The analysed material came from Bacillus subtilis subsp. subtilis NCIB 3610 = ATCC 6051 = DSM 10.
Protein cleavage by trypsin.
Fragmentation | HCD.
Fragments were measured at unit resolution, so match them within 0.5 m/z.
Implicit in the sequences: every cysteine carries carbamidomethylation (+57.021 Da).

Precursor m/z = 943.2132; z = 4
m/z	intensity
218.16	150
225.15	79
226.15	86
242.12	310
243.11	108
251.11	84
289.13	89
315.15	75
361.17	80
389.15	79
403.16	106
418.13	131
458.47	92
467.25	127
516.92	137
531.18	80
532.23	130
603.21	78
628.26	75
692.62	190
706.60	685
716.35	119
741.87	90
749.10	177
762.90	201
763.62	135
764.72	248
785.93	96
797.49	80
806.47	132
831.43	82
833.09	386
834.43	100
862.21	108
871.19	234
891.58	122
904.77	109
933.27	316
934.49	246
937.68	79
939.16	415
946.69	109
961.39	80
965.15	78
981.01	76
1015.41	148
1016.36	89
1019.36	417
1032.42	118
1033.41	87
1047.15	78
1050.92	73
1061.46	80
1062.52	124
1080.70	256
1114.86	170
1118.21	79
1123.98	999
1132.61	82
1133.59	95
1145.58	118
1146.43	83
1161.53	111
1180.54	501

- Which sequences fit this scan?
  FNRPGFVDVLEHLSETFANDREHVEDIAENAAK
Conf.: 99%

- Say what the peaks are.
  y2+ (218.16); y3+ (289.13); y4+ (403.16); b3+ (418.13); b8++ (467.25); b9++ (516.92); y5+ (532.23); y6+ (603.21); b12++ (706.60); y7+ (716.35); b13++ (762.90); b14++ (806.47); y8+ (831.43); y22+++ (833.09); b15++ (871.19); y16++ (891.58); b8+ (933.27); b24+++ (937.68); y25+++ (946.69); y17++ (965.15); y18++ or b9-NH3+ (1015.41); b9+ (1032.42); b9+ M+1 (1033.41); y30+++ (1118.21); y20++ (1123.98); b10+ (1145.58); b10+ M+1 (1146.43); y21++ (1180.54)

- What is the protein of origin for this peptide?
  Uncharacterized protein YyaL (yyaL, P37512), residues 134 to 166.

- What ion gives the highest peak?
  m/z 1123.98: y20++, the last 20 residues (SETFANDREHVEDIAENAAK), charge 2+.